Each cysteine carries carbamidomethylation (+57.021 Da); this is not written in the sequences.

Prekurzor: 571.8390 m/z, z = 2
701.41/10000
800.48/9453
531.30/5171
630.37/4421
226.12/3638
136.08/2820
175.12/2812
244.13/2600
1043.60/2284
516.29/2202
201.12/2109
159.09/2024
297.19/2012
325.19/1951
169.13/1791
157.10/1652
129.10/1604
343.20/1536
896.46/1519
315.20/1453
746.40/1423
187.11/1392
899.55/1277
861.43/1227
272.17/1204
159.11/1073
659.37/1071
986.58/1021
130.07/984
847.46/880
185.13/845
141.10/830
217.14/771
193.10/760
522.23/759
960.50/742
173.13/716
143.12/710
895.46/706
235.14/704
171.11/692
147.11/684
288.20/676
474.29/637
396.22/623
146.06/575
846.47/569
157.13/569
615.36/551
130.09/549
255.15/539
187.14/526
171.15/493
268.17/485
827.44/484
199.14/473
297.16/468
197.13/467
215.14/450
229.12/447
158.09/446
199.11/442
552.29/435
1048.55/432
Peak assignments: 175.12 [y(1)] | 288.20 [y(2)] | 474.29 [y(3)] | 531.30 [y(4)] | 630.37 [y(5)] | 701.41 [y(6)] | 800.48 [y(7)] | 899.55 [y(8)] | 986.58 [y(9)] | 1043.60 [y(10)] | 157.10 [b(2)] | 244.13 [b(3)] | 343.20 [b(4)] | 158.09 [y(1)-NH3] | 226.12 [b(3)-H2O] | 325.19 [b(4)-H2O] | 129.10 [a(2)] | 315.20 [a(4)] | 143.12 [internal VA-CO] | 159.11 [internal SV-CO] | 171.11 [internal VA] | 171.15 [internal VV-CO] | 187.11 [internal SV] | 199.14 [internal VV] | 159.09 [imm W]
Rank 1: VGSVVAVGWIR
Est. probability: 0.99
Modified residues: none
Molecular formula: C53H87N15O13
Calculated mass: 1141.6608 Da
Explained intensity: 63%
Bond coverage: 10 of 10
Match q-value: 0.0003
Source protein: Sodium-dependent phosphate transporter 2 (SLC20A2, Q08357)
Species: Homo sapiens
Order not fixed by the main ion series: none

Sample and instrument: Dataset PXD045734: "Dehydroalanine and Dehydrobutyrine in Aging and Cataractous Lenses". Taxon: Homo sapiens. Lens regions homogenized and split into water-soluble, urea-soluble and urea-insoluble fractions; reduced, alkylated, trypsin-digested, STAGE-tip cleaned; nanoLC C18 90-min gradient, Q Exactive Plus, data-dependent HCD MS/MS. The sample: material: lens fiber cells; extract: urea-insoluble fraction. Proteolysis: trypsin. The method of fragmentation was HCD.